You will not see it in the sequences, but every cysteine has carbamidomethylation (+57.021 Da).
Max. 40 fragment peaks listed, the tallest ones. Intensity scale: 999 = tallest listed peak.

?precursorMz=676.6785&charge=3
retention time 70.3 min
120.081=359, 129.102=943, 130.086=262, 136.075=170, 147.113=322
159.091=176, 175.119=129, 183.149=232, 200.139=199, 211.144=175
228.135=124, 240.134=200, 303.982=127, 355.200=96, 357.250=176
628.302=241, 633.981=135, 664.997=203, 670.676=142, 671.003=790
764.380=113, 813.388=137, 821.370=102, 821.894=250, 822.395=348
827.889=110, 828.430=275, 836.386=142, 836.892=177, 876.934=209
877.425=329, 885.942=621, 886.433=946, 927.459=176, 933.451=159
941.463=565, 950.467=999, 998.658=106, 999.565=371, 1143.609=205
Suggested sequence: unidentified

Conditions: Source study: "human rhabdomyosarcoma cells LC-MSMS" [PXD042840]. The sample material stems from Homo sapiens. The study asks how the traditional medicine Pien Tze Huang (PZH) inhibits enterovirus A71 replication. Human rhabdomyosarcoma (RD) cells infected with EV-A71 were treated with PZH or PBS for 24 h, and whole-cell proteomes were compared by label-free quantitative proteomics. The sample: run type: blank. Peptides were generated by digestion with trypsin. The spectra come from Q Exactive HF, and fragmentation was by HCD.